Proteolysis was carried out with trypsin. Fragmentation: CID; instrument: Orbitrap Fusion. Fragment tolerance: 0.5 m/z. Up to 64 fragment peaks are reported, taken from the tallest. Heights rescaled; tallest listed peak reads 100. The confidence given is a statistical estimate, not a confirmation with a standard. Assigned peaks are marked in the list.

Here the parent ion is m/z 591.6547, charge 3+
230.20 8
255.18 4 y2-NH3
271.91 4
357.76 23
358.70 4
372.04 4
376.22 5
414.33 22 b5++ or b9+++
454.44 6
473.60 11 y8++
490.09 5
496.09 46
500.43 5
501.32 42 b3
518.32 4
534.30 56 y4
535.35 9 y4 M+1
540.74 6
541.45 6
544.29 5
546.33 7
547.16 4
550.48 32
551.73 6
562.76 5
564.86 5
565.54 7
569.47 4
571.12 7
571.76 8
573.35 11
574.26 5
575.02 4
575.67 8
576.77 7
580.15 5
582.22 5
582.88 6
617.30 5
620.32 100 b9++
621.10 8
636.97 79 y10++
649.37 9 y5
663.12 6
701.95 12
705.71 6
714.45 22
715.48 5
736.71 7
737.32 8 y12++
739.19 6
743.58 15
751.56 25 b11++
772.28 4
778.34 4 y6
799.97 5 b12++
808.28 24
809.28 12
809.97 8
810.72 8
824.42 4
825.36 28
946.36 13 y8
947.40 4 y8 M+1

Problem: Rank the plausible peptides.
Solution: [TMT6plex]-AAEK[Acetyl]RPAEDYVPR
Match confidence: confident, 99%

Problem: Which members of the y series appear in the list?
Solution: y4, y5, y6, y8, y10 and y12.

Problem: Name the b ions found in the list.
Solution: b3, b9, b11 and b12.

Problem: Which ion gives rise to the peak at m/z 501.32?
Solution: The ion at m/z 501.32 is b3, corresponding to the first 3 residues (AAE), charge 1+.